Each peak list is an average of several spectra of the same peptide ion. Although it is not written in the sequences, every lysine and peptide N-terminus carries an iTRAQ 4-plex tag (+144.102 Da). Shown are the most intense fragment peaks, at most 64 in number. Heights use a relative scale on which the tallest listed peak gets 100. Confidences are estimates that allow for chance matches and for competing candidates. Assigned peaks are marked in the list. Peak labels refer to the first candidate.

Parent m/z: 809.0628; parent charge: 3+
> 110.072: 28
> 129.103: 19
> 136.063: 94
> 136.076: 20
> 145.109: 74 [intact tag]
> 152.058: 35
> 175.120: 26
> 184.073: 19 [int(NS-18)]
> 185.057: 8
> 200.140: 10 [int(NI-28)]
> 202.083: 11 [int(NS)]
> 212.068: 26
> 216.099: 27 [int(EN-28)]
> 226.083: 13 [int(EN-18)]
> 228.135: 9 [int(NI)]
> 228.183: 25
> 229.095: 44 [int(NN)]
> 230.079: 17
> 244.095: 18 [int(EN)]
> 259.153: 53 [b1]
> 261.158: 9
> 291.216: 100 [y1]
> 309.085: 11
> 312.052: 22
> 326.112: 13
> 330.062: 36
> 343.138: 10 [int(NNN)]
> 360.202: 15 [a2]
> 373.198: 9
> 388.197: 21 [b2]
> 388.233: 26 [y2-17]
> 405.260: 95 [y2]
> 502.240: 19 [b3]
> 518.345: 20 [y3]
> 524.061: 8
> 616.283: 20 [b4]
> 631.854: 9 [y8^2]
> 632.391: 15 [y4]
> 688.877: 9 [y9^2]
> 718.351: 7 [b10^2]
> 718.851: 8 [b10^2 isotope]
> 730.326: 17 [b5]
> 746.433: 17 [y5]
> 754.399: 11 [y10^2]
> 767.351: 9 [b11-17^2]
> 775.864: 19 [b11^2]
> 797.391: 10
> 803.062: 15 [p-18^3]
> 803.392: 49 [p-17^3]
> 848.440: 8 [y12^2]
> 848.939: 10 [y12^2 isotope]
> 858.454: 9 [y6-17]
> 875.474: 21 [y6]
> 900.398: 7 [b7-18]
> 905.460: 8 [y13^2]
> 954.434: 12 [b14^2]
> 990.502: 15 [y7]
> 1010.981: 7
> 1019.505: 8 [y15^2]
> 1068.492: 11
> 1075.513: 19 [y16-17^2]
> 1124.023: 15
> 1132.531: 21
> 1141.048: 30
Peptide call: NENNNSTMNKDENNINK (confident, 99%)
Explained intensity: 64%
Bond coverage: 15 of 16

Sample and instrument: Sampled organism(s): Plasmodium falciparum. The experiment used HCD for fragmentation.